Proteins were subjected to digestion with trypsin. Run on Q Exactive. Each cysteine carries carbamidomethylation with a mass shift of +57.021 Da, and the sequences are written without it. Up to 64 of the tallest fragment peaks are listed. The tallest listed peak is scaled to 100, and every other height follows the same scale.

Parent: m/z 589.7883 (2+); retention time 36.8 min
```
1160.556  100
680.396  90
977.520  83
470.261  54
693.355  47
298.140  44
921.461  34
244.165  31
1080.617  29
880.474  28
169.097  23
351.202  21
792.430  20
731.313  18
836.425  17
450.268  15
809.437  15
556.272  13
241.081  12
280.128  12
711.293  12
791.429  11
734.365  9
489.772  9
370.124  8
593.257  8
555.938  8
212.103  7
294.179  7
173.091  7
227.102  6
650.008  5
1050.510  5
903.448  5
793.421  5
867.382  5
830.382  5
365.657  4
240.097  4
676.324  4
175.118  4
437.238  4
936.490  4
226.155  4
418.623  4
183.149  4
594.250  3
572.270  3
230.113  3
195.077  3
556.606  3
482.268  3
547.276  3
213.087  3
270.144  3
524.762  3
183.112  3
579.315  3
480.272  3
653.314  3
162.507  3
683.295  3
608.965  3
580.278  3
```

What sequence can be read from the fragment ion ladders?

The precursor at m/z 589.7883, charge 2+, has a neutral mass of 1177.562 Da.

We read the y series from the C-terminus, starting from water plus a proton (19.018):
y2 294.179: +275.161 = perhaps F + K (order unknown)
y3 351.202: +57.023 = G
y4 450.268: +99.066 = V
y5 579.315: +129.047 = E
y6 693.355: +114.040 = N
y7 792.430: +99.075 = V
y8 921.461: +129.031 = E
y9 1050.510: +129.049 = E
MH+ - last y ion: 128.06 = Q

Sequence with mass gaps: QEEVNEVG<gap 275.161>.

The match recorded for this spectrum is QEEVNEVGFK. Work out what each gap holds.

Gap 275.161 -> FK (275.163)
Its calculated mass is 1177.562 Da, and the precursor gives 1177.562.

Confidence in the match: 0.99
Fragment ions:
- 294.179: y2
- 351.202: y3
- 450.268: y4
- 579.315: y5
- 693.355: y6
- 792.430: y7
- 921.461: y8
- 1050.510: y9
- 676.324: y6-NH3
- 903.448: y8-H2O
- 240.097: b2-H2O
- 241.081: b2-NH3
- 370.124: b3-NH3
- 711.293: b6-H2O
- 867.382: b8-H2O
- 230.113: a2